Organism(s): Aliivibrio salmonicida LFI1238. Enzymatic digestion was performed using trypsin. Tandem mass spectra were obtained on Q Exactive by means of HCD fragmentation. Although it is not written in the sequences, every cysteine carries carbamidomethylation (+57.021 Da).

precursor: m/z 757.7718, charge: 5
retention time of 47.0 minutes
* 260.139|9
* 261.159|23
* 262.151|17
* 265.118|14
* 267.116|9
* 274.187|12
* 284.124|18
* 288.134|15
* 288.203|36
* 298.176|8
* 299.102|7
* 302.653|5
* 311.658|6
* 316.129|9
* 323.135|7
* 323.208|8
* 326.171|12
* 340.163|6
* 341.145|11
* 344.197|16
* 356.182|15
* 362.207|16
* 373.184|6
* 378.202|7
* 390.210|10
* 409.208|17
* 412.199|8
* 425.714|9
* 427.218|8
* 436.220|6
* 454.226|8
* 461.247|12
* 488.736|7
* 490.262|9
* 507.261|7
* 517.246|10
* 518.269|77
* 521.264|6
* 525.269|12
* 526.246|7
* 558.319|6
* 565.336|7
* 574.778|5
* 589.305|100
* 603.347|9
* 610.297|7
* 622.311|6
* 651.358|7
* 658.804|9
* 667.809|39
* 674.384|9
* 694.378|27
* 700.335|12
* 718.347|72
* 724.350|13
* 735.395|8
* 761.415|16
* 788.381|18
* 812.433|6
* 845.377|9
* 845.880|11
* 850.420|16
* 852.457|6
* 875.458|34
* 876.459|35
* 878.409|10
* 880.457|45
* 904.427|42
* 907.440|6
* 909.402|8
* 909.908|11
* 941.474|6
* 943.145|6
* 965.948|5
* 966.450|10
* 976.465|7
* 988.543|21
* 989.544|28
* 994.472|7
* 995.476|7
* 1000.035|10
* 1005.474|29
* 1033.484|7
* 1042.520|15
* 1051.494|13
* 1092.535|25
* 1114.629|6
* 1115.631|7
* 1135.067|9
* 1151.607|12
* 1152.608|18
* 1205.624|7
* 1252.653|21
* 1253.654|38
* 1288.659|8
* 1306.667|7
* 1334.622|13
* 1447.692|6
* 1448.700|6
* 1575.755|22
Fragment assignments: 390.210 [y3 +NTR] | 461.247 [y4 +A] | 518.269 [y5 +G] | 589.305 [y6 +A] | 718.347 [y7 +E] | 904.427 [y8 +W] | 1005.474 [y9 +T] | 521.264 [b4] | 622.311 [b5 +T] | 311.658 [b5 2+] | 735.395 [b6 +L] | 850.420 [b7 +D] | 425.714 [b7 2+] | 907.440 [b8 +G] | 454.226 [b8 2+] | 994.472 [b9 +S] | 1051.494 [b10 +G] | 526.246 [b10 2+] | 574.778 [b11 2+ +P] | 610.297 [b12 2+ +A] | 1334.622 [b13 +D] | 667.809 [b13 2+] | 1447.692 [b14 +L] | 724.350 [b14 2+] | 1575.755 [b15 +Q] | 788.381 [b15 2+] | 1135.067 [b21 2+] | 373.184 [y3-NH3] | 700.335 [y7-H2O] | 356.182 [b3-H2O] | 302.653 [b5-H2O 2+] | 976.465 [b9-H2O] | 488.736 [b9-H2O 2+] | 1033.484 [b10-H2O] | 517.246 [b10-H2O 2+] | 658.804 [b13-H2O 2+] | 260.139 [int. TW-CO] | 284.124 [int. PAD] | 288.134 [int. TW] | 316.129 [int. EW] | 323.208 [int. PPK] | 326.171 [int. PDI] | 341.145 [int. GPAD] | 344.197 [int. FTL-H2O] | 362.207 [int. FTL] | 427.218 [int. PDIT] | 525.269 [int. PADLQ] | 565.336 [int. PPKLE] | 694.378 [int. PPKLEE] | 995.476 [b9 M+1] | 1448.700 [b14 M+1]
Assignment: HVHFTLDGSGPADLQPPKLEEWPDITWEAGANTR (confidence 99%)
Formula: C170H250N46O53 | Mass error: -1.5 ppm | Backbone bonds with an ion: 20 of 33 | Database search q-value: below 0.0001 | Protein: Fumarate hydratase class I (VSAL_I1347, B6EKE8) | Taxon: Aliivibrio salmonicida | Observed mass: 3783.823 Da | Residues the ladder does not order: H1-F4, P16-E21, W22-I25, N32-R34